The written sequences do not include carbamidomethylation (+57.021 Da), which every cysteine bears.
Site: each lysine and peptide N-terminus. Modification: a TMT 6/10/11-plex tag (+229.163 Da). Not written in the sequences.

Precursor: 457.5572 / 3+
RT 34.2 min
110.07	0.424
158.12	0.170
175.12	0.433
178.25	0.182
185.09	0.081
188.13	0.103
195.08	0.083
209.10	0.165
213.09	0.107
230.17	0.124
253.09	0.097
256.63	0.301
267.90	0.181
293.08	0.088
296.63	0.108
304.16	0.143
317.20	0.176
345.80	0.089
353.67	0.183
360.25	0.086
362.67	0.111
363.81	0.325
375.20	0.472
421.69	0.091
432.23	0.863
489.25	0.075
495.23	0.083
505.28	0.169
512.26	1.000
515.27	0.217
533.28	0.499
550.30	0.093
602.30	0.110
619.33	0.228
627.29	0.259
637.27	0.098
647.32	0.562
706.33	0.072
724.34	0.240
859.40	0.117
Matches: {"SDTNPDHAER": "almost certain"}
Modifications: only the fixed ones
Elemental formula: C52[13C]4H88N17[15N]O22
Intensity explained: 79%
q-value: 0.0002
Protein match: Cobyrinic acid ac-diamide synthase (Dhaf_1984, B8FRA9)
Residues whose order the peaks leave open: none
Explained peaks: immonium H (110.07); y1 (175.12); int PD-CO (185.09); int HA (209.10); int PD (213.09); tag ion (230.17); int DH (253.09); y4++ (256.63); y2 (304.16); b1 (317.20); y6-H2O++ (353.67); y6++ (362.67); y3 (375.20); b2 (432.23); y4-NH3 (495.23); a3 (505.28); y4 (512.26); b3-H2O (515.27); b3 (533.28); a4 (619.33); y5 (627.29); b4 (647.32); y6-H2O (706.33); y6 (724.34); b6 (859.40)

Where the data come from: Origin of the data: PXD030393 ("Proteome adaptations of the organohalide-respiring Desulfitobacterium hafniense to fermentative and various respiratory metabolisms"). organism=Desulfitobacterium hafniense DCB-2. Digestion enzyme: trypsin. Tandem mass spectra were obtained on Orbitrap Fusion Lumos by means of HCD fragmentation.